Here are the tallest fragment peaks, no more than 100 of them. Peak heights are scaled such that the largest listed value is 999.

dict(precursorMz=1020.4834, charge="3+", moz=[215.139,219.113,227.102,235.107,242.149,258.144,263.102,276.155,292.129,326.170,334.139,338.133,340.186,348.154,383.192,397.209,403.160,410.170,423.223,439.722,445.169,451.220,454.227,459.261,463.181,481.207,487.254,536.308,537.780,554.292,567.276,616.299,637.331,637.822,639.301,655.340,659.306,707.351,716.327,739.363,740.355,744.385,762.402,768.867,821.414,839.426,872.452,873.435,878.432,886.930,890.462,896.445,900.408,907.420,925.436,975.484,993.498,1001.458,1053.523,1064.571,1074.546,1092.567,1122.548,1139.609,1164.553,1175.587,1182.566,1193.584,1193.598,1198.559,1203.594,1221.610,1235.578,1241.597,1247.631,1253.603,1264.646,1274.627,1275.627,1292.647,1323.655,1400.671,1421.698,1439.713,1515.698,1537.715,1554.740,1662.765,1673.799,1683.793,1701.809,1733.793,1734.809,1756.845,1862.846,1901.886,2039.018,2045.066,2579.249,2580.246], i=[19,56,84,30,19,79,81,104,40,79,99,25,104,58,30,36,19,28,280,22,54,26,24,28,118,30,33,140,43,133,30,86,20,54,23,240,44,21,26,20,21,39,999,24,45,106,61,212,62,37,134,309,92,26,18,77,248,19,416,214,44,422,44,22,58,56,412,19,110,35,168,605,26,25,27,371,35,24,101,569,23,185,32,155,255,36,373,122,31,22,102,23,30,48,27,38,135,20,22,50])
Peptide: VSVM[Carbamidomethyl]ANTPSGPVEAFDFAEYQPELFEK (prob. 0.40) or [Carbamidomethyl]-VSVMANTPSGPVEAFDFAEYQPELFEK (prob. 0.25)
The doubt is over which residue is modified.
Precursor neutral mass: 3058.428 Da
Marked peaks (top candidate):
258.14 y2-H2O
276.16 y2
326.17 PVE internal
334.14 AFD internal
340.19 PEL internal
348.15 EAF internal
383.19 GPVE internal
397.21 PVEA internal
410.17 FDF internal
423.22 y3
463.18 EAFD internal
481.21 AFDF internal
487.25 PELF internal
536.31 y4
567.28 PSGPVE internal
616.30 PELFE internal
659.31 PVEAFD internal
744.39 y6-H2O
762.40 y6
872.45 y7-H2O
873.44 y7-NH3
890.46 y7
1053.52 y8
1164.55 y9-H2O
1182.57 y9
1253.60 y10
1400.67 y11
1515.70 y12
1662.77 y13
1733.79 y14
1734.81 y14 isotope
1862.85 y15

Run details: Sample: Mus musculus. Conditions of this sample: strain: NOD; material: pancreatic islets. Proteins were subjected to digestion with trypsin. Instrument = timsTOF. Multiply charged fragments may be listed at their singly charged m/z, since the data were charge-deconvoluted.